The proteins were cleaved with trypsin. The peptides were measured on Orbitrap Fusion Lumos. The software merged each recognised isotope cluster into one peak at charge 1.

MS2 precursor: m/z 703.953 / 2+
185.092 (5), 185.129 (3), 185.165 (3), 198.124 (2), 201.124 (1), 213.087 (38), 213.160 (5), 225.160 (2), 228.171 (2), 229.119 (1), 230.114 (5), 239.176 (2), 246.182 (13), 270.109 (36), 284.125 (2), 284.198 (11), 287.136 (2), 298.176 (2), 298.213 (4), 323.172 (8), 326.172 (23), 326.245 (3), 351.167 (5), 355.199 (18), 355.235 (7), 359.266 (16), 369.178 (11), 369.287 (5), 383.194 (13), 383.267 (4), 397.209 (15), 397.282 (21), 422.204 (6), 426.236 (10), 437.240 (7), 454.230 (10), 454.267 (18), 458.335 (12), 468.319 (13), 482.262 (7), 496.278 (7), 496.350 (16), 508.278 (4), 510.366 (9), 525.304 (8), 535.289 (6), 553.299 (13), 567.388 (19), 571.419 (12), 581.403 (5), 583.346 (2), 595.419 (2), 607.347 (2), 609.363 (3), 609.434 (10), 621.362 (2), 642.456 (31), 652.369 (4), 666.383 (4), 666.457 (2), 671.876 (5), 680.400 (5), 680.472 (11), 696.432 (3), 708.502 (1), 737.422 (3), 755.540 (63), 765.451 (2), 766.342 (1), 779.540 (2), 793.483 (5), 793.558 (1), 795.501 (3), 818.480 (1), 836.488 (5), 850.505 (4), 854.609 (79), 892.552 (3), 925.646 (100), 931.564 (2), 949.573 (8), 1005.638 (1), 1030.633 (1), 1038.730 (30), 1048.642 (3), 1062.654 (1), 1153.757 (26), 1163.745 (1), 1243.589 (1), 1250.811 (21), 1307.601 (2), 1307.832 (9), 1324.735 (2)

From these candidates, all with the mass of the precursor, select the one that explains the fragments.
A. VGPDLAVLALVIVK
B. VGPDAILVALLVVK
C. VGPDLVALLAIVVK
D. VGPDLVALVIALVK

The answer is A, VGPDLAVLALVIVK.

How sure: 99%
Matched peaks:
* 925.65 = y9
* 854.61 = y8
* 755.54 = y7
* 213.09 = int PD
* 270.11 = int GPD
* 642.46 = y6
* 1038.73 = y10
* 1153.76 = y11
* 326.17 = int PDL
* 397.28 = int LAVL
* 1250.81 = y12
* 454.27 = a5
* 359.27 = y3
* 397.21 = int PDLA
* 553.30 = b6
* 246.18 = y2
* 383.19 = int GPDL
* 571.42 = y5
* 458.34 = y4
* 284.20 = int LAV
* 369.18 = b4
* 1307.83 = y13
* 949.57 = b10
* 525.30 = a6
* 355.24 = int AVLA
* 496.28 = int PDLAV
* 482.26 = b5
* 535.29 = b6-18
* 213.16 = int VL
* 351.17 = b4-18
* 185.09 = int PD-28
* 836.49 = b9
* 298.21 = int LAL
* 652.37 = b7
* 185.17 = int VL-28
* 185.13 = int LA
* 1048.64 = b11
* 326.25 = int LVI
* 609.36 = int PDLAVL
* 765.45 = b8
* 228.17 = y2-18
* 931.56 = b10-18
* 1030.63 = b11-18
* 229.12 = int DL
* 818.48 = b9-18
* 201.12 = int DL-28